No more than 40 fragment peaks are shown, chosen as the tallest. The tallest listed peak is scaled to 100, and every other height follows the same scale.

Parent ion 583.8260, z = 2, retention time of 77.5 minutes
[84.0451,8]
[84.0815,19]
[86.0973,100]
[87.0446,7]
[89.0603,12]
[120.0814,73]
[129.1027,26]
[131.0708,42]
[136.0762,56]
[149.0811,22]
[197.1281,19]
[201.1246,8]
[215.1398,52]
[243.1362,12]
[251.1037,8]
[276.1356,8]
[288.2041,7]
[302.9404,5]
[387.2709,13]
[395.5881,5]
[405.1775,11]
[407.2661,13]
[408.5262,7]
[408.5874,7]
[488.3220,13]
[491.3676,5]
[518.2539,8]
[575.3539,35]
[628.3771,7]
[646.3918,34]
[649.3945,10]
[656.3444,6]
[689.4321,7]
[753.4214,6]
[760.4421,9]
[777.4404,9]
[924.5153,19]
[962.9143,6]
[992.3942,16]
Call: EIFQEIFLK
Estimated confidence: very likely, 95%
Mods: none; Mass error: -0.7 ppm; Explained intensity: 50%; Bond coverage: 4 of 8; Measured neutral mass: 1165.637 Da
Fragment assignments:
84.0451 → Imm-E-H2O
84.0815 → Imm-K-NH3
86.0973 → Imm-L/I
120.0814 → Imm-F
129.1027 → y1-H2O
215.1398 → a2
243.1362 → b2
276.1356 → internal-FQ
405.1775 → internal-FQE
407.2661 → y3
518.2539 → b4
649.3945 → y5
777.4404 → y6
924.5153 → y7

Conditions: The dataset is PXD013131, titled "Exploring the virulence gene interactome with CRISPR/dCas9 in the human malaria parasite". The analysed material came from Plasmodium falciparum 3D7. Sample conditions: strain: 3D7. The digestion used trypsin. Which instrument and fragmentation? Q Exactive HF-X and HCD.